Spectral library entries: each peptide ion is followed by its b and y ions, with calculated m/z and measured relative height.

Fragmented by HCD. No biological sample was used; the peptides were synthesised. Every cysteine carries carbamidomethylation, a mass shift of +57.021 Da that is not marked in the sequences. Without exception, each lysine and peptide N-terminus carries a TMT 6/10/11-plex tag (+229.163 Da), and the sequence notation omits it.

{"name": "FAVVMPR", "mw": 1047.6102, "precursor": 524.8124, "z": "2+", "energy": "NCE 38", "productMz": [175.119, 272.172, 377.239, 403.212, 448.276, 502.281, 547.344, 601.349, 646.413, 672.386, 777.453], "h": [50, 30, 30, 10, 40, 20, 100, 15, 95, 35, 40], "assignment": ["y(1)", "y(2)", "b(1)", "y(3)", "b(2)", "y(4)", "b(3)", "y(5)", "b(4)", "y(6)", "b(5)"]}

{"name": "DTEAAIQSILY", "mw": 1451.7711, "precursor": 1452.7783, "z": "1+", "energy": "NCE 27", "productMz": [345.197, 446.245, 575.287, 646.325, 717.362, 830.446, 958.504, 1045.536, 1158.620, 1271.704], "h": [5, 3, 13, 21, 56, 86, 71, 62, 75, 100], "assignment": ["b(1)", "b(2)", "b(3)", "b(4)", "b(5)", "b(6)", "b(7)", "b(8)", "b(9)", "b(10)"]}

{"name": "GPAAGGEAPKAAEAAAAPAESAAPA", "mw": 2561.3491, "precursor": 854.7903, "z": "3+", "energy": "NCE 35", "productMz": [187.108, 258.145, 287.192, 455.282, 526.319, 583.340, 640.362, 647.880, 683.398, 718.917, 769.404, 783.438, 818.957, 840.441, 854.475, 889.994, 925.512, 1009.557, 1074.078, 1117.594, 1153.113, 1188.632, 1294.752, 1850.017], "h": [96, 8, 4, 4, 7, 4, 2, 7, 10, 10, 14, 27, 24, 13, 52, 74, 100, 4, 6, 5, 5, 3, 1, 1], "assignment": ["y(2)", "y(3)", "b(1)", "b(3)", "b(4)", "b(5)", "b(6)", "b(10)++", "b(11)++", "b(12)++", "b(7)", "b(13)++", "b(14)++", "b(8)", "b(15)++", "b(16)++", "b(17)++", "b(19)++", "b(20)++", "b(21)++", "b(22)++", "b(23)++", "b(10)", "b(17)"]}